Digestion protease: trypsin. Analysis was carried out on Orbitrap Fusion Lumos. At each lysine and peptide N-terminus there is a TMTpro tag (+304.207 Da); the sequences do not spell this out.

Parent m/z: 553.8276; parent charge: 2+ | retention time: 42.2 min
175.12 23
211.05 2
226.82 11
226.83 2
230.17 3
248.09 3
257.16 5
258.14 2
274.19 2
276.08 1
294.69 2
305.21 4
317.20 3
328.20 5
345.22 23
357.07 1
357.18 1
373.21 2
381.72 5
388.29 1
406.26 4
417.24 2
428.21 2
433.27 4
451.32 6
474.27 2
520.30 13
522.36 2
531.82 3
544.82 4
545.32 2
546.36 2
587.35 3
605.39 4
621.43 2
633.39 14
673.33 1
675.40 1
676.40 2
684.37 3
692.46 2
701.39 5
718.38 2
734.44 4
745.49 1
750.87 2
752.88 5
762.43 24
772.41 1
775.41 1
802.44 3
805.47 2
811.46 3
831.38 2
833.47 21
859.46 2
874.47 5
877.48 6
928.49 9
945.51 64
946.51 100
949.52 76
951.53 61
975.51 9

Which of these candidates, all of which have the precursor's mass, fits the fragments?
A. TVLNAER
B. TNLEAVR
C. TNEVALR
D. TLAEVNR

B (TNLEAVR). Totals of matched b and y ions: 3 for A, 11 for B, 5 for C and 3 for D.

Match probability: 0.99
Peak annotations: y1 (175.12), y2-NH3 (257.16), y2 (274.19), intact tag (305.21), y3-NH3 (328.20), y3 (345.22), internal-NLE (357.18), b1 (406.26), internal-NLEA (428.21), y4 (474.27), b2 (520.30), parent-H2O 2+ (544.82), parent-NH3 2+ (545.32), y5 (587.35), a3 (605.39), b3 (633.39), y6-NH3 (684.37), y6 (701.39), a4 (734.44), b4 (762.43), a5 (805.47), b5 (833.47)